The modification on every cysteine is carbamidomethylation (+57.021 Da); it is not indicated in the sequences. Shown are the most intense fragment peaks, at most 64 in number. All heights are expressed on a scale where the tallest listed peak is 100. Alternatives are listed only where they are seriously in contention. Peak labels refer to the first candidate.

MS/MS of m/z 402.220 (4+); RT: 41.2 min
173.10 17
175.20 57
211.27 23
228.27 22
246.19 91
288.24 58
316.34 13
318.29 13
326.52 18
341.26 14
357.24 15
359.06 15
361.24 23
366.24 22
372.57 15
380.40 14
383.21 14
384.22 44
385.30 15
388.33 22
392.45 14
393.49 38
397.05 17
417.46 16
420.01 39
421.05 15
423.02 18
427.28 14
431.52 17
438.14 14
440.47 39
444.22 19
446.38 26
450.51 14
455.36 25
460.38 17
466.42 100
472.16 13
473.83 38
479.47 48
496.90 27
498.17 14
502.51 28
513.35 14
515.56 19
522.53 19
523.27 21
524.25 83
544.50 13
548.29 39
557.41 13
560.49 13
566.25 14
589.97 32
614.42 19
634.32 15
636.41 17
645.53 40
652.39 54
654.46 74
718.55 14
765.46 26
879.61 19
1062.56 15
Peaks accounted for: 175.20 is y1 | 246.19 is y2 | 361.24 is y3 | 524.25 is y4 | 652.39 is y5 | 765.46 is y6 | 383.21 is y6^2+ | 879.61 is y7 | 440.47 is y7^2+ | 496.90 is y8^2+ | 589.97 is y10^2+ | 654.46 is y11^2+ | 718.55 is y12^2+ | 479.47 is y12^3+ | 634.32 is y5-H2O | 614.42 is b6 or b11-H2O^2+
First choice: AVKEGELNLKYDAR (prob. 99%)
Formula: C70H116N20O23
Matched intensity: 37%
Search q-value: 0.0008
Source protein: Protein-glutamine gamma-glutamyltransferase 2 (TGM2, A0ABM5G4V5)
Residues: 378-391
Protein's organism: Pogona vitticeps
Measured neutral mass: 1604.851 Da

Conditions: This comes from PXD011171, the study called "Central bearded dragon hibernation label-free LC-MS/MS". The origin of the sample is Pogona vitticeps. Proteins were subjected to digestion with trypsin. Instrument = Orbitrap Fusion Lumos. MS2 resolution: low (0.5 m/z tolerance).